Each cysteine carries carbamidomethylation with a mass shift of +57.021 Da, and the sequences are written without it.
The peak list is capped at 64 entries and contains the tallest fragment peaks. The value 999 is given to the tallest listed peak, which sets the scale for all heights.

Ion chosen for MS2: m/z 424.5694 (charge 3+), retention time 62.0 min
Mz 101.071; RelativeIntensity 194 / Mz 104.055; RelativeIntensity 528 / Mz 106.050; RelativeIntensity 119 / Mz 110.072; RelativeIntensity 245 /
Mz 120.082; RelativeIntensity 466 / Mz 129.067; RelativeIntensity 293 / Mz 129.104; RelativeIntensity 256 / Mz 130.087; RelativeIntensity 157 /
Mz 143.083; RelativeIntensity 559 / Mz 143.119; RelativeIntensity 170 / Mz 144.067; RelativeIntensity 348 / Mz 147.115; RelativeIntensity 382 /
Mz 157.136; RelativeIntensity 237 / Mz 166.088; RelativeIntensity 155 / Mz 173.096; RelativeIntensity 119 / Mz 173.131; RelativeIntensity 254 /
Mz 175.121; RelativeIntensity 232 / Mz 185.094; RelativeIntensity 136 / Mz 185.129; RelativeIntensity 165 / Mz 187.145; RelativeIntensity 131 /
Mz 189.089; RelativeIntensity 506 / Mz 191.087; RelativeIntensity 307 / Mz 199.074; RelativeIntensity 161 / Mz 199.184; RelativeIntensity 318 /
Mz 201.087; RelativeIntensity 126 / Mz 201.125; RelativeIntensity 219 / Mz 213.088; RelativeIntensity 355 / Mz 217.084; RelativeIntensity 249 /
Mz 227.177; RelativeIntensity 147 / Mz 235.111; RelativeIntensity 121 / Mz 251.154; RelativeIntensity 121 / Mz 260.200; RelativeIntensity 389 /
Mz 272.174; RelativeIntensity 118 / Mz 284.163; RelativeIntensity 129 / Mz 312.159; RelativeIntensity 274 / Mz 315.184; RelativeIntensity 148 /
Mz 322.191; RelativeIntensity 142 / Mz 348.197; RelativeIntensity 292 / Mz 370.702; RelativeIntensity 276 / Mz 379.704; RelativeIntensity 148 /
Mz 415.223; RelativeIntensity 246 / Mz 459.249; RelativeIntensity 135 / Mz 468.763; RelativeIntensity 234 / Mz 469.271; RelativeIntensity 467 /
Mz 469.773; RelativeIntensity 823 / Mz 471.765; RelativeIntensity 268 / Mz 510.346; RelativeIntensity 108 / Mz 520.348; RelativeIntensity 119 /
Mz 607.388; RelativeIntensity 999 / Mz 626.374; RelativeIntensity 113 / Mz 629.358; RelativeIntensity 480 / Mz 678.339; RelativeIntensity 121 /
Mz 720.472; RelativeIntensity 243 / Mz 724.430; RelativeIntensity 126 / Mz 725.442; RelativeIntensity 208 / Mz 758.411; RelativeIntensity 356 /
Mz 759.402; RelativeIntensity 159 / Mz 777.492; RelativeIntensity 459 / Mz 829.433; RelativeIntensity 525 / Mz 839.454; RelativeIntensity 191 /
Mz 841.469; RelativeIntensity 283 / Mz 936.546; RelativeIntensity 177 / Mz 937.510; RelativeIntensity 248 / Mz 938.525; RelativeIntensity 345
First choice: DTILAEGLHFR
Posterior probability: 0.99
Alternative assignments: none close
Chemical formula: C57H90N16O17
Calculated monoisotopic mass: 1270.6670 Da
Intensity explained: 28%
Bond coverage: 8 of 10
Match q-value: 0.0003
Species: Homo sapiens
Measured neutral mass: 1270.686 Da
Cleavage: one end was not made by the enzyme
Residues whose order the peaks leave open: D1-T2, G7-L8
Fragment ions: y1 = 175.121 | y2 = 322.191 | y3 = 459.249 | y5 = 629.358 | y5++ = 315.184 | y6 = 758.411 | y6++ = 379.704 | y7 = 829.433 | y7++ = 415.223 | y8++ = 471.765 | b2 = 217.084 | y6-H2O++ = 370.702 | b2-H2O = 199.074 | b3-H2O = 312.159 | a2 = 189.089 | imm(H) = 110.072 | imm(F) = 120.082

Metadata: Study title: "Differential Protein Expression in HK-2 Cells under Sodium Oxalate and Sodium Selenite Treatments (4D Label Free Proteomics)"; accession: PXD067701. The sample material stems from Homo sapiens. Urea lysis, FASP trypsin digestion; nanoLC (EASY nLC 1200, 30 cm C18, 150 min gradient) on Q Exactive HF-X, data-dependent acquisition, HCD top 60. Conditions of this sample: strain: HK-2; material: cells. Digested with trypsin. The fragmentation method was HCD.